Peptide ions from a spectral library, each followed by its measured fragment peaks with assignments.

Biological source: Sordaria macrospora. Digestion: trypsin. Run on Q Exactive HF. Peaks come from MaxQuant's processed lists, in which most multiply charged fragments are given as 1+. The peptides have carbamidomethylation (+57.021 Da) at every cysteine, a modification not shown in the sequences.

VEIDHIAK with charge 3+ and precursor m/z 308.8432
72.082|999 imm. V
86.097|997 imm. L/I
812.474|347
541.357|336
697.448|326
129.103|300 y1-18
84.081|280 imm. K-17
147.113|250 y1
110.072|232 imm. H
130.087|183 y1-17
70.066|181
175.119|174
583.321|150 y5
366.177|142 int IDH
201.124|138 a2
477.210|138
215.139|130
197.129|129
253.094|107 int DH
807.437|106 y7-18
331.234|104 y3
218.150|104 y2
795.447|98
524.330|81
102.056|68 imm. E
449.217|66
262.670|62
120.081|62
69.071|60
468.295|58 y4
117.092|57
251.150|51 int HI
249.135|50
84.045|48 imm. E-18
143.118|48
204.135|47
104.054|47
157.134|46 int IA-28
234.650|44 y4(2+)
590.291|43
229.118|43 b2
562.295|41
186.124|40
223.156|39 int HI-28
260.197|37
127.086|35
129.066|33
503.285|33
183.113|33
166.061|32
437.213|30 int DHIA
384.229|27
112.087|27
225.098|27 int DH-28
171.114|26
288.203|26
348.166|26
244.131|25
298.147|24
141.102|23
397.735|23
185.129|22 int IA
390.671|21
498.258|21
173.056|21
355.181|20
244.166|20
225.123|20
73.065|20
622.362|20
612.295|20
479.257|19
348.706|13 y6(2+)
173.129|13
169.098|13
761.325|12
518.308|12
215.039|12
88.040|12 imm. D
156.077|12
367.243|12
412.687|12
385.259|12
430.300|11
74.061|11 y1(2+)
380.176|11
101.709|10
227.103|10
481.326|10
101.108|10 imm. K
Confidence: confident, 99%

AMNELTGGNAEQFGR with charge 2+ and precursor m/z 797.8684
1036.483|999 y10
935.435|700 y9
1149.567|291 y11
244.093|261 int NE
878.415|182 y8
446.171|148 b4
357.177|140 int NEL
317.128|137 b3
379.210|111 y3
175.091|107 a2
507.269|106 y4
707.351|102 y6
232.141|101 y2
203.085|100 b2
1278.611|92 y12
226.083|79 int NE-18
1019.461|78 y10-17
127.087|78
636.313|73 y5
514.235|72
821.390|71 y7
175.119|69 y1
216.098|58 int TGG
418.176|55 a4
429.144|52 b4-17
246.091|50 int MN
1131.552|49 y11-18
375.134|48 int MNE
339.167|46 int NEL-18
428.216|45
129.103|42
173.129|39
136.076|39
531.263|38 a5
399.188|38
1392.650|37 y13
918.411|36 y9-17
924.418|33
659.301|31
559.260|29 b5
215.140|29 int LT
992.450|26
443.197|26
411.190|25
401.145|24
761.358|24
341.109|23
460.185|22
625.277|22
1108.543|22
120.081|21 imm. F
147.113|21
199.072|21
403.132|20
315.131|19 int NAE
271.150|19
541.265|18
490.245|18 y4-17
1374.637|18 y13-18
243.154|18
201.124|18
110.072|17
159.114|17
440.215|16
458.228|16 int NELT
158.093|15 y1-17
358.107|14
542.230|14 b5-17
1261.594|14 y12-17
302.136|14
804.359|14 y7-17
215.115|12 y2-17
294.122|12
511.247|11
298.138|11
Confidence: confident, 99%